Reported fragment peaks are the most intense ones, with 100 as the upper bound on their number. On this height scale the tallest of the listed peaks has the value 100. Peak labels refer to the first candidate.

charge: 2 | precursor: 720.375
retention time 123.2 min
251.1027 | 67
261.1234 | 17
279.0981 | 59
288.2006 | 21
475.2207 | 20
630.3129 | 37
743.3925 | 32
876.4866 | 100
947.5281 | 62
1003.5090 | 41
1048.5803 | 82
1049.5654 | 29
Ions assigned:
- y2, 288.2006
- y8, 876.4866
- y9, 947.5281
- y10, 1048.5803
- b2, 279.0981
- b4-H2O, 475.2207
- a2, 251.1027
Best candidate: DYLTAGAEAFLLR
Match confidence: 90%
Modifications: none
Backbone bonds with an ion: 5 of 12
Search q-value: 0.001

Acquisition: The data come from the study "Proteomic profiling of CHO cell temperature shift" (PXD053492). Sampled organism(s): Cricetulus griseus. Sample details: strain: CHO-K1 (monoclonal antibody producing); material: cells; medium: SFM-II; treatment: 37 °C (no shift). Enzyme: trypsin. The instrument in this experiment was Orbitrap Eclipse; ions were fragmented by HCD.